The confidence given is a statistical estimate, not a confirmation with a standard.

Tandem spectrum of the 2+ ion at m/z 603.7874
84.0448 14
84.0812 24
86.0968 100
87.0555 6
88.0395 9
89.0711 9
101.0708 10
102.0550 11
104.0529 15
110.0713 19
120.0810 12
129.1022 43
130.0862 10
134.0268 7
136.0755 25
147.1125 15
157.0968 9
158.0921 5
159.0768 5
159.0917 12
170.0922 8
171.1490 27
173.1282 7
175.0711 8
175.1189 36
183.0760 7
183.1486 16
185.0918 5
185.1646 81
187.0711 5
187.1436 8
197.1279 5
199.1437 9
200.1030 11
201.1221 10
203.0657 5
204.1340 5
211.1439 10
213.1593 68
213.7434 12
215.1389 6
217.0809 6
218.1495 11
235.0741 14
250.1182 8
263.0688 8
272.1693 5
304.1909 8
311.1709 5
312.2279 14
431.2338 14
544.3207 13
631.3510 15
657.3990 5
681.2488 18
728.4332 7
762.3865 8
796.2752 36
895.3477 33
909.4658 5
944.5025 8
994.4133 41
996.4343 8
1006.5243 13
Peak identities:
86.0968: immonium L/I
185.1646: a2
213.1593: b2
994.4133: y8
796.2752: y6
175.1189: y1
895.3477: y7
171.1490: int VV-CO
681.2488: y5
312.2279: b3
84.0448: immonium E-H2O
102.0550: immonium E
199.1437: int VV
88.0395: immonium D
217.0809: int ES
158.0921: y1-NH3
Peptide call: LVVVDC[+58.0055]ESER
Estimated probability: 99%
Monoisotopic mass: 1205.5598 Da
Error: +0.4 ppm
Share of listed intensity explained: 50%
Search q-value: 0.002
Precursor neutral mass: 1205.560 Da

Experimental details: Species listed for the study: Callithrix jacchus and Mus musculus. Conditions of this sample: health: normal; time: adult; extract: postsynaptic density fraction. Peptides were produced with trypsin as the protease. The instrument in this experiment was Q Exactive HF-X; ions were fragmented by HCD.